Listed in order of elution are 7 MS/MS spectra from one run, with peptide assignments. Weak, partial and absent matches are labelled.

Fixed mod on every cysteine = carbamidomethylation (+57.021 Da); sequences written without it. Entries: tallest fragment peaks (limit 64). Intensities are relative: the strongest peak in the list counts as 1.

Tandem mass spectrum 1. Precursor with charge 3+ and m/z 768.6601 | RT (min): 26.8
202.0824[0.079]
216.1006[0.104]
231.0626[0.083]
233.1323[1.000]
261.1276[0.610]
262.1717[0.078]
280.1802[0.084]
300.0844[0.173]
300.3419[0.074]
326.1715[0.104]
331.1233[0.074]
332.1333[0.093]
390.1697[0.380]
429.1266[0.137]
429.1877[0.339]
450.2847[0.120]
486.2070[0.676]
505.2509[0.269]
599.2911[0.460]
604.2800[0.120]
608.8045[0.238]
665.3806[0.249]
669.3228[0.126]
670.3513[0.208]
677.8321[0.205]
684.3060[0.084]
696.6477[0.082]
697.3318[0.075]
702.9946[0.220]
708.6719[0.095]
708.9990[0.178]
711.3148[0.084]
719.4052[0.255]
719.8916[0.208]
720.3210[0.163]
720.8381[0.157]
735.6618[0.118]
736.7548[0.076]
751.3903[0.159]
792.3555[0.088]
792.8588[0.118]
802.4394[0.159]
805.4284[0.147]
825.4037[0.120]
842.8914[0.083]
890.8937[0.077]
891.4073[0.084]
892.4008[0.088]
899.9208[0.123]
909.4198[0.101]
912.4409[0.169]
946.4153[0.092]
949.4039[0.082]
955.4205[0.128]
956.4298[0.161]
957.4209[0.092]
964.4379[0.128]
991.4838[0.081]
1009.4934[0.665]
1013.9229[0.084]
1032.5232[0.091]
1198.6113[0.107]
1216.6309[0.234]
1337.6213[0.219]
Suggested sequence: M[+15.9949]LENTDNSS[+79.9663]PSTEHSQGLEK[+4.0251]
Posterior probability: 70%
Other contenders: M[+15.9949]LENTDNS[+79.9663]SPSTEHSQGLEK[+4.0251], 15%
Protein match: Zinc finger CCCH-type antiviral protein 1-like (ZC3HAV1L, Q96H79) | Location: 249-268 | Organism: Homo sapiens
Labelled peaks, assuming the first:
| m/z | ion |
|---|---|
| 233.1323 | a2 |
| 261.1276 | b2 |
| 262.1717 | y2-H2O |
| 280.1802 | y2 |
| 326.1715 | b3-CH4SO |
| 331.1233 | int(NTD) |
| 390.1697 | b3 |
| 450.2847 | y4 |
| 486.2070 | b4-H2O |
| 608.8045 | y11++ |
| 665.3806 | y6 |
| 792.8588 | y14++ |
| 802.4394 | y7 |
| 949.4039 | y17-NH3++ |
| 1013.9229 | y18-NH3++ |
| 1032.5232 | y9 |
| 1198.6113 | y11-H2O |
| 1216.6309 | y11 |

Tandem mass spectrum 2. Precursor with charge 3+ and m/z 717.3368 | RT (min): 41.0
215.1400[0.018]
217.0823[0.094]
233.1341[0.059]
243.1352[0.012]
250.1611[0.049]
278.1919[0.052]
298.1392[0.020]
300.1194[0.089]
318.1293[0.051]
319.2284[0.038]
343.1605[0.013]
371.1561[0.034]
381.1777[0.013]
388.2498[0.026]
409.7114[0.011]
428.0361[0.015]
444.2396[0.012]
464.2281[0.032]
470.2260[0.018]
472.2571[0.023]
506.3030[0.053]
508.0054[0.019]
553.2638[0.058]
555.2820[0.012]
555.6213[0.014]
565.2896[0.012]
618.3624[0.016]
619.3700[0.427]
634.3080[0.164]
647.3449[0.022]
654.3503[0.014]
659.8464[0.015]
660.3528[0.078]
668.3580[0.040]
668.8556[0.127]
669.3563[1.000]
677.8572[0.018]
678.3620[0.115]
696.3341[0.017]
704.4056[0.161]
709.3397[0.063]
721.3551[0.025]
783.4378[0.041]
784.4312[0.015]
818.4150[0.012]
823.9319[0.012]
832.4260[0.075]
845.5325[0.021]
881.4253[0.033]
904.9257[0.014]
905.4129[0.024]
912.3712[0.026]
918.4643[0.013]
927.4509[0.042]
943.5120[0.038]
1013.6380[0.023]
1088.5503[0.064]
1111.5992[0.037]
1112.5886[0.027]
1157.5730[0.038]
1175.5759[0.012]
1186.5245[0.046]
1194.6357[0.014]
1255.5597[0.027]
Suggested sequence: SETAPAETAT[+79.9663]PAPVEK[+4.0251]S[+79.9663]PAK[+4.0251]
Posterior probability: 80%
Other contenders: SETAPAET[+79.9663]ATPAPVEK[+4.0251]S[+79.9663]PAK[+4.0251], 5%
Protein match: Histone H1.5 (H1-5, P16401) | Location: 2-21 | Organism: Homo sapiens
Labelled peaks, assuming the first:
| m/z | ion |
|---|---|
| 217.0823 | b2 |
| 300.1194 | b3-H2O |
| 318.1293 | b3 |
| 319.2284 | y3 |
| 371.1561 | b4-H2O |
| 388.2498 | y4-H3PO4 |
| 472.2571 | y8++ |
| 832.4260 | y16-H3PO4++ |
| 845.5325 | y8-H3PO4 |
| 881.4253 | y16++ |
| 918.4643 | y18-H3PO4++ |
| 943.5120 | y8 |
| 1013.6380 | y10-H3PO4 |
| 1111.5992 | y10 |
| 1194.6357 | y11-H3PO4 |

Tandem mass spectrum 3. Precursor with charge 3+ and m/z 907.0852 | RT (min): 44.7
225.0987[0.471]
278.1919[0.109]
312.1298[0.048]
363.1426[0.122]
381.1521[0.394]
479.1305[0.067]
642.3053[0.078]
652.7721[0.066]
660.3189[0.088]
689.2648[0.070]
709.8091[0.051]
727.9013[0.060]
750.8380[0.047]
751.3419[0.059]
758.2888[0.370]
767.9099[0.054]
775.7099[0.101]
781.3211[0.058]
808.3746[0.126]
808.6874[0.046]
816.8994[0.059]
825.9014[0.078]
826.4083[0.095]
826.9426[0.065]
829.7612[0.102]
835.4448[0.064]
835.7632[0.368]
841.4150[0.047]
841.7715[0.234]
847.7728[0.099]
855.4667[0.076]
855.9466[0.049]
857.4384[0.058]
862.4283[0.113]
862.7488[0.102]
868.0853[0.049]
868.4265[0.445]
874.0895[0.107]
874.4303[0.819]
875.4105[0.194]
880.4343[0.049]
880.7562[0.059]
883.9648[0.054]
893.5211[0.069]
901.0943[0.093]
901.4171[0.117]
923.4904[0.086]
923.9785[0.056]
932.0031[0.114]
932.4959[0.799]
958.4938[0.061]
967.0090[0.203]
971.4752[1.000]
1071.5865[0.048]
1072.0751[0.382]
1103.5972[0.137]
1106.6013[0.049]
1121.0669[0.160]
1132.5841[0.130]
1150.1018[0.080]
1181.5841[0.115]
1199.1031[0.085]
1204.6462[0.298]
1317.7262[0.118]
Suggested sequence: HSSS[+79.9663]PLS[+79.9663]PGGPTHLTK[+4.0251]PTTTSSSER[+6.0201]
Posterior probability: 95%
Elemental formula: C100[13C]6H171[2H]4N33O46P2 | Calculated monoisotopic mass: 2718.2297 Da | Intensity explained: 62% | Protein match: Nuclear receptor corepressor 2 (NCOR2, Q9Y618) | Location: 1772-1796 | Organism: Homo sapiens
Labelled peaks:
| m/z | ion |
|---|---|
| 225.0987 | b2 |
| 312.1298 | b3 |
| 381.1521 | b4-H3PO4 |
| 479.1305 | b4 |
| 652.7721 | b13-H3PO4++ |
| 689.2648 | b6 |
| 727.9013 | y13++ |
| 758.2888 | b7-H3PO4 |
| 825.9014 | b16-H3PO4++ |
| 826.4083 | b16-H3PO4++ isotope |
| 826.9426 | y15++ |
| 855.4667 | y16++ |
| 874.4303 | y8 |
| 883.9648 | y17++ |
| 901.0943 | parent-H2O+++ |
| 901.4171 | parent-NH3+++ |
| 923.4904 | y18-H2O++ |
| 923.9785 | y18-NH3++ |
| 932.4959 | y18++ |
| 967.0090 | y19-H3PO4++ |
| 971.4752 | y9 |
| 1072.0751 | y21-H3PO4++ |
| 1103.5972 | y10 |
| 1121.0669 | y21++ |
| 1199.1031 | y23-H3PO4++ |
| 1204.6462 | y11 |
| 1317.7262 | y12 |

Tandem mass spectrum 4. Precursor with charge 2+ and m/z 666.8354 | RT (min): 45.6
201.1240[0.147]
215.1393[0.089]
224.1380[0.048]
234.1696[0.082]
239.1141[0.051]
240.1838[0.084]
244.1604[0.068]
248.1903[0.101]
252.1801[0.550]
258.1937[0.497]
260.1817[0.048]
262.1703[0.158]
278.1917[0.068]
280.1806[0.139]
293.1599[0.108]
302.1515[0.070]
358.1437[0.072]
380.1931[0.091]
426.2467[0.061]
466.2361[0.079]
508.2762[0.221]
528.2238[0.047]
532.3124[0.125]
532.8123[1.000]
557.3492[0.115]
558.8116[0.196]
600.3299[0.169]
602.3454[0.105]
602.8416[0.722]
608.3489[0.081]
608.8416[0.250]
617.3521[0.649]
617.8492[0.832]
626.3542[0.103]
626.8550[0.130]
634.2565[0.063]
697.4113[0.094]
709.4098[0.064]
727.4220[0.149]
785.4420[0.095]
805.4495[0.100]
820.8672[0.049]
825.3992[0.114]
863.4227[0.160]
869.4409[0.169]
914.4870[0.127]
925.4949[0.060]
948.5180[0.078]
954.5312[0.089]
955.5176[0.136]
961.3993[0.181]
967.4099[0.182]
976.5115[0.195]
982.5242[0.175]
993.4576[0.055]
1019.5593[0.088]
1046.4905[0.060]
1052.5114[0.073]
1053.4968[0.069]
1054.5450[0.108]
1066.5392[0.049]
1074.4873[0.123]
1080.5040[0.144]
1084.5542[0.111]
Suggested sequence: ST[+79.9663]PR[+6.0201]PSLPMEK[+4.0251]
Posterior probability: 85%
Other contenders: S[+79.9663]TPR[+6.0201]PSLPMEK[+4.0251], 15%
Elemental formula: C47[13C]6H88[2H]4N15O20PS | Calculated monoisotopic mass: 1331.6554 Da | Intensity explained: 31% | Protein match: Mastermind-like protein 2 (MAML2, Q8IZL2) | Location: 351-361 | Organism: Homo sapiens
Labelled peaks, assuming the first:
| m/z | ion |
|---|---|
| 262.1703 | y2-H2O |
| 280.1806 | y2 |
| 358.1437 | int(PME) |
| 508.2762 | y4 |
| 528.2238 | b4 |
| 532.8123 | y9++ |
| 557.3492 | int(PR[+6.0201]PSL) |
| 617.8492 | parent-H3PO4++ |
| 727.4220 | b7-H3PO4 |
| 805.4495 | y7 |
| 825.3992 | b7 |
| 955.5176 | b9-H3PO4 |
| 1053.4968 | b9 |
| 1084.5542 | b10-H3PO4 |

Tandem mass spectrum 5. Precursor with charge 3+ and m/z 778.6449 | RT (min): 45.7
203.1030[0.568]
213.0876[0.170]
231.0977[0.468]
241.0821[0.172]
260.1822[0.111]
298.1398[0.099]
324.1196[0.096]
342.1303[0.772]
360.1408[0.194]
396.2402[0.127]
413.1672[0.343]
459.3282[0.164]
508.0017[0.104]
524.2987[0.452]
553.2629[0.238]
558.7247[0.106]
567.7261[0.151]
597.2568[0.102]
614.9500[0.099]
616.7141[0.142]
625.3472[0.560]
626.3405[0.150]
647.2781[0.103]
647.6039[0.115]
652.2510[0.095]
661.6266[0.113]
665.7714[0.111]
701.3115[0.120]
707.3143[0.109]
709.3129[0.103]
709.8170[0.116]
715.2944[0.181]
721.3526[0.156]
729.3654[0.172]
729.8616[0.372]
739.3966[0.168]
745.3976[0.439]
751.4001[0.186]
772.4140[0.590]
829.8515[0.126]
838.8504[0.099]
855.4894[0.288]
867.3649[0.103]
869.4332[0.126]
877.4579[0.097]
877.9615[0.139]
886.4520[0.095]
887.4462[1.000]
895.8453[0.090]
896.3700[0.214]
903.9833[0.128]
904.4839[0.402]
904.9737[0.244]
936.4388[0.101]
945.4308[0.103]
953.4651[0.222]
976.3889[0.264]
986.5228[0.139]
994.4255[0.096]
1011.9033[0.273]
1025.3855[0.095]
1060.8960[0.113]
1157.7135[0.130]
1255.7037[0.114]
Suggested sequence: TEGTAHS[+79.9663]SNTS[+79.9663]DVDFTGASSAK[+4.0251]
Posterior probability: 25%
Other contenders: TEGTAHSS[+79.9663]NTS[+79.9663]DVDFTGASSAK[+4.0251], 20%; TEGTAHS[+79.9663]SNT[+79.9663]SDVDFTGASSAK[+4.0251], 15%; TEGTAHSS[+79.9663]NT[+79.9663]SDVDFTGASSAK[+4.0251], 15%
Labelled peaks, assuming the first:
| m/z | ion |
|---|---|
| 203.1030 | a2 |
| 213.0876 | b2-H2O |
| 231.0977 | b2 |
| 396.2402 | y4 |
| 524.2987 | y6 |
| 597.2568 | b6 |
| 625.3472 | y7 |
| 772.4140 | y8 |
| 867.3649 | b9-H3PO4 |
| 869.4332 | y9-H2O |
| 887.4462 | y9 |
| 986.5228 | y10 |

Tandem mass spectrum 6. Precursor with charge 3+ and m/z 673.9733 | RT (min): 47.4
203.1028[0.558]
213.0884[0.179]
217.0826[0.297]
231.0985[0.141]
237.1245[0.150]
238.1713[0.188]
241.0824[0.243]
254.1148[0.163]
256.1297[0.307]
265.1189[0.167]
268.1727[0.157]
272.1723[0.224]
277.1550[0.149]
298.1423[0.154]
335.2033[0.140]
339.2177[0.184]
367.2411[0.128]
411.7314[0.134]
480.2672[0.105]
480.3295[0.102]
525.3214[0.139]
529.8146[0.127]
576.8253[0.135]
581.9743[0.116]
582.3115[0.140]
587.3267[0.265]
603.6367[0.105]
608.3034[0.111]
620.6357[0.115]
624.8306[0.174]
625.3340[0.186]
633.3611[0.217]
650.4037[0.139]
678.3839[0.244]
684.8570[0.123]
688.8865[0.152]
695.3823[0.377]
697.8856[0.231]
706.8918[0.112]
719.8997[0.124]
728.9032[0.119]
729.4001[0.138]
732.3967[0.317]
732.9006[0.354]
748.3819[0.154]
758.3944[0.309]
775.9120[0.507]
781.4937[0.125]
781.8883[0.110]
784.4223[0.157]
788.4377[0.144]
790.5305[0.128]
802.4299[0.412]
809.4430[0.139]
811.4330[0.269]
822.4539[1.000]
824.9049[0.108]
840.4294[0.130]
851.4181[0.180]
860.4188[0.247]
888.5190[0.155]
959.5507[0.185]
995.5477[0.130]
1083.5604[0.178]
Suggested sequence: TTAS[+79.9663]SELS[+79.9663]EK[+4.0251]PAESVTSK[+4.0251]
Posterior probability: 45%
Other contenders: TTASS[+79.9663]ELS[+79.9663]EK[+4.0251]PAESVTSK[+4.0251], 45%
Protein match: Centromere protein U (CENPU, Q71F23) | Location: 167-184 | Organism: Homo sapiens
Labelled peaks, assuming the first:
| m/z | ion |
|---|---|
| 203.1028 | b2 |
| 238.1713 | y2 |
| 256.1297 | b3-H2O |
| 298.1423 | int(PAE) |
| 339.2177 | y3 |
| 411.7314 | y8++ |
| 525.3214 | y5 |
| 576.8253 | y11-H3PO4++ |
| 633.3611 | y12-H3PO4++ |
| 697.8856 | y13-H3PO4++ |
| 822.4539 | y8 |
| 824.9049 | y15-H3PO4++ |
| 860.4188 | y16-H3PO4++ |

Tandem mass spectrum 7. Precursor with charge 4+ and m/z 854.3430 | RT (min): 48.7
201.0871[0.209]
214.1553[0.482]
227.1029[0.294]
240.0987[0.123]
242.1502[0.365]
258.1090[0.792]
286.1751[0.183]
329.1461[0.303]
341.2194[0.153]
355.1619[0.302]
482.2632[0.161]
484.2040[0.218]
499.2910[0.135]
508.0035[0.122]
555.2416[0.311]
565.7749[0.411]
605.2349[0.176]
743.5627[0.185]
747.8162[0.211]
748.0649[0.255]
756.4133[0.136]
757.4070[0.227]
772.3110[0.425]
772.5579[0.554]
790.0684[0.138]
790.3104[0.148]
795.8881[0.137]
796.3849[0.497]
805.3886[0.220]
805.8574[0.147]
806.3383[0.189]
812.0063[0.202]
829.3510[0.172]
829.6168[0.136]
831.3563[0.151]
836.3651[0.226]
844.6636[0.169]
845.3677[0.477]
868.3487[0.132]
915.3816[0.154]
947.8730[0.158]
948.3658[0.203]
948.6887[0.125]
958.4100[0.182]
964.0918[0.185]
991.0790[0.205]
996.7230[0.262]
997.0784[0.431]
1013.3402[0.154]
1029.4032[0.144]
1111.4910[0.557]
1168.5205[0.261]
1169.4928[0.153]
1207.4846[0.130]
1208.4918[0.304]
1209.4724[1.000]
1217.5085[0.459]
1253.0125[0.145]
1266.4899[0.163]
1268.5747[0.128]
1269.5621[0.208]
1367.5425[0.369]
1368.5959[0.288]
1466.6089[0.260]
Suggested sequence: GAEAPEQEAPEEALGHS[+79.9663]SCSS[+79.9663]PSR[+6.0201]DCQAER[+6.0201]
Posterior probability: 15%
Other contenders: GAEAPEQEAPEEALGHSS[+79.9663]CSS[+79.9663]PSR[+6.0201]DCQAER[+6.0201], 10%; GAEAPEQEAPEEALGHSSCS[+79.9663]S[+79.9663]PSR[+6.0201]DCQAER[+6.0201], 10%; GAEAPEQEAPEEALGHS[+79.9663]S[+79.9663]CSSPSR[+6.0201]DCQAER[+6.0201], 10%
Labelled peaks, assuming the first:
| m/z | ion |
|---|---|
| 240.0987 | b3-H2O |
| 242.1502 | int(ALG) |
| 258.1090 | b3 |
| 329.1461 | b4 |
| 355.1619 | int(PEQ) |
| 484.2040 | int(PEQE) |
| 555.2416 | b6 |
| 565.7749 | y9++ |
| 790.0684 | y27++++ |
| 844.6636 | y21+++ |
| 868.3487 | y22+++ |
| 947.8730 | y16-H3PO4++ |
| 1029.4032 | y26+++ |
| 1217.5085 | y21-H3PO4++ |
| 1253.0125 | y22-H3PO4++ |
| 1266.4899 | y21++ |
| 1367.5425 | y11-NH3 |

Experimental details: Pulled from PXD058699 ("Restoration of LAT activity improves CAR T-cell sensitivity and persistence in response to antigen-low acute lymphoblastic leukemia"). Organism of origin: Homo sapiens. Sample conditions: strain: Jurkat (CD22BBz CAR clone) co-incubated with NALM6; material: cells; time: 15 min co-incubation; extract: phosphopeptides (TiO2 and Fe-NTA enrichment); fraction: high pH fraction 6. Proteolytic enzyme: trypsin. Instrument and fragmentation method: Q Exactive HF-X, HCD.